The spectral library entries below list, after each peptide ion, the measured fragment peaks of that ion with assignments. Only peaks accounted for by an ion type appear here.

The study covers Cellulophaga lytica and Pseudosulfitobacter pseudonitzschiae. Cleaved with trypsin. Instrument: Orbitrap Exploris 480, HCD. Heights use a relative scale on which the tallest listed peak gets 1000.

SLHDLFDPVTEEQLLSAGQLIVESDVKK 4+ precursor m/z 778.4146
120.081, 269 = immonium F
129.103, 284 = y1-H2O
147.113, 154 = y1
186.087, 177 = int. GQ
231.099, 142 = int. TE
414.701, 165 = b7^2+
463.226, 383 = b8^2+
571.335, 139 = y10-NH3^2+
687.382, 417 = y13^2+
705.381, 339 = y6
713.362, 226 = b6
743.924, 394 = y14^2+
744.428, 608 = y14^2+ M+1
800.467, 229 = y15^2+
800.973, 250 = y15^2+ M+1
804.449, 559 = y7
810.389, 229 = b7-H2O
828.390, 1000 = b7
864.494, 286 = y16^2+
917.526, 446 = y8
925.433, 187 = b8
929.028, 243 = y17^2+
993.537, 186 = y18^2+
1024.512, 376 = b9
1044.082, 335 = y19^2+
1215.671, 253 = y11
1373.768, 386 = y13
Certainty: 0.99

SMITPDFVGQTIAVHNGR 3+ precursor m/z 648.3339
110.072, 105 = immonium H
120.082, 104 = immonium F
175.119, 76 = y1
187.144, 88 = int. IT-CO
191.085, 548 = a2
213.087, 259 = int. PD
215.139, 326 = int. IT
219.080, 666 = b2
332.162, 229 = b3
346.181, 170 = y3
360.156, 388 = int. PDF
433.211, 301 = b4
459.223, 138 = int. PDFV
461.204, 99 = int. TPDF
483.243, 368 = y4
516.246, 73 = int. PDFVG
526.784, 191 = y10^2+
537.944, 88 = y15^3+
576.319, 80 = y11^2+
582.314, 204 = y5
653.350, 530 = y6
707.370, 149 = y13^2+
747.388, 119 = y14-NH3^2+
755.894, 1000 = y14^2+
766.430, 284 = y7
797.417, 78 = y15-H2O^2+
797.904, 91 = y15-NH3^2+
806.417, 434 = y15^2+
862.950, 86 = y16^2+
867.476, 334 = y8
995.528, 124 = y9
1035.536, 89 = y10-NH3
1052.562, 955 = y10
1151.613, 217 = y11
Certainty: 0.99

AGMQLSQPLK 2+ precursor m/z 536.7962
101.071, 119 = a2
104.053, 659 = immonium M
129.067, 76 = b2
129.102, 1000 = y1-H2O
130.086, 169 = y1-NH3
147.113, 410 = y1
260.106, 206 = b3
260.197, 189 = y2
357.250, 518 = y3
388.167, 112 = b4
398.244, 163 = y7-H2O^2+
572.341, 491 = y5
685.426, 605 = y6
796.457, 286 = y7-NH3
813.485, 404 = y7
Certainty: 0.99